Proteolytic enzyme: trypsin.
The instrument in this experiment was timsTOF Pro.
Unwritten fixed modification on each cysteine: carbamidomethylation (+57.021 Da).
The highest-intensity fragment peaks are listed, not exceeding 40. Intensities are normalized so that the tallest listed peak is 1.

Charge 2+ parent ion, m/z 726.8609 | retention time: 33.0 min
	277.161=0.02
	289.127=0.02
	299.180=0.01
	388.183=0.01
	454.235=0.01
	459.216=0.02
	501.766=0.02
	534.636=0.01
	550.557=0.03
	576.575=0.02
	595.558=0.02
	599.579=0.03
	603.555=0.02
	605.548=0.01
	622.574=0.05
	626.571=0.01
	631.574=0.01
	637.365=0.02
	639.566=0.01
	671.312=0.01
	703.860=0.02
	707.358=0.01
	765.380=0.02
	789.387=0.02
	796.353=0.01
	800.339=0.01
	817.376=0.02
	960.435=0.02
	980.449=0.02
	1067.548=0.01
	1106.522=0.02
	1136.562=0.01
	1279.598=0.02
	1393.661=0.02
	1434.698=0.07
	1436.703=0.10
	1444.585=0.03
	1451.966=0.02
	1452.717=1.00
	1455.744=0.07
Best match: RAPEAYEYLANR
Posterior probability: 90%
Not ruled out: n/a
Mods: none
Elemental formula: C64H97N19O20
Mass error: -5.8 ppm
Measured neutral mass: 1451.707 Da
Identified fragments:
454.235  b4
671.312  b6-17
765.380  y6
789.387  a7
817.376  b7
980.449  b8
1279.598  y11-17
1452.717  parent